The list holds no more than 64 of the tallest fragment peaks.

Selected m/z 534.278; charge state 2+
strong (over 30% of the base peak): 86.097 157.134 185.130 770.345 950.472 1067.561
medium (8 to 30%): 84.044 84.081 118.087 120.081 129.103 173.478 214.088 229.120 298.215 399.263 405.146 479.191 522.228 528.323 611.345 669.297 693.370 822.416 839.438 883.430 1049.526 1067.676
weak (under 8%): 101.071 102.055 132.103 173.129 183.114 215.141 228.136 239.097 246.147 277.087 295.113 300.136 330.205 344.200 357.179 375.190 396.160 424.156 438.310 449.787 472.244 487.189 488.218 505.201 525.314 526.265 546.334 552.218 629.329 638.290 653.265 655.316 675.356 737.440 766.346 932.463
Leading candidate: ALLTFM(ox)EQV 99%
Mods: oxidation on M6
Theoretical neutral mass: 1066.5369 Da
Intensity explained: 67%
Cleavages seen: 7 of 8
Protein match: Adipocyte enhancer-binding protein 1 (AEBP1, Q8IUX7)
Residues: 896-904
Measured neutral mass: 1066.541 Da
Fragment annotation: 118.087: y1 | 246.147: y2 | 375.190: y3 | 522.228: y4 | 669.297: y5 | 770.345: y6 | 883.430: y7 | 185.130: b2 | 298.215: b3 | 399.263: b4 | 546.334: b5 | 693.370: b6 | 822.416: b7 | 950.472: b8 | 228.136: y2-H2O | 229.120: y2-NH3 | 357.179: y3-H2O | 505.201: y4-NH3 | 528.323: b5-H2O | 675.356: b6-H2O | 932.463: b8-H2O | 157.134: a2 | 215.141: internal LT | 277.087: internal M(ox)E | 295.113: internal FM(ox) | 396.160: internal TFM(ox) | 405.146: internal M(ox)EQ | 424.156: internal FM(ox)E | 552.218: internal FM(ox)EQ | 84.044: Imm-E-H2O | 86.097: Imm-L/I | 101.071: Imm-Q | 102.055: Imm-E | 120.081: Imm-F

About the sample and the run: The sample was taken from Homo sapiens. Sample details: run type: fraction series; strain: SK-N-MC expressing HLA-A*02:01; material: cells; health: Ewing sarcoma; treatment: untreated; extract: HLA class I peptides (bb7.2 immunoprecipitation); fraction: 9. Note that the peptides were measured with no protease digestion. Run on Orbitrap Fusion.